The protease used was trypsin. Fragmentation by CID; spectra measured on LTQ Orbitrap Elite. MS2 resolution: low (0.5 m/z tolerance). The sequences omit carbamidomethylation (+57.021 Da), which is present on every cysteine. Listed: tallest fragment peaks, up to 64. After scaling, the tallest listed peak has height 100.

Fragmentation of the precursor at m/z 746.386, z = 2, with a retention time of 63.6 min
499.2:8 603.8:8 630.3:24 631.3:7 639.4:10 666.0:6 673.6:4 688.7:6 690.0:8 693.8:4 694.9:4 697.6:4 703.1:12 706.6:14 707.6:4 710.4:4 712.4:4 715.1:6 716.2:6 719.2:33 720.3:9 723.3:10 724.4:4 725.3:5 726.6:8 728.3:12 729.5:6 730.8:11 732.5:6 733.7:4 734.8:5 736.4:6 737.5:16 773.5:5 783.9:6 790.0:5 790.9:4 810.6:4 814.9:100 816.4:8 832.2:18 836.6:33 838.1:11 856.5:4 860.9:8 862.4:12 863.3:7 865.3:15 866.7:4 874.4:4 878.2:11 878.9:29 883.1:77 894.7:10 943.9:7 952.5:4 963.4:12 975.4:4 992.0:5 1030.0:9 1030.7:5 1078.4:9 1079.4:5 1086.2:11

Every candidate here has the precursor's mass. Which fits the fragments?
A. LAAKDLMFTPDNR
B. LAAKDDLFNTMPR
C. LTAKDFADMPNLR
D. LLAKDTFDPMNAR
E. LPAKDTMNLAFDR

C; LTAKDFADMPNLR. Number of matched b and y ions: 3 for A, 4 for B, 9 for C, 2 for D and 2 for E.

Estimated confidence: secure, 99%
Explained peaks:
630.3: y5
737.5: precursor-18^2+
963.4: y8
862.4: b8
728.3: y6-17
639.4: y11^2+
1078.4: y9
690.0: y12^2+
603.8: y10^2+
816.4: y7
499.2: y4
863.3: b8 isotope
631.3: y5 isotope
1079.4: y9 isotope
975.4: b9-18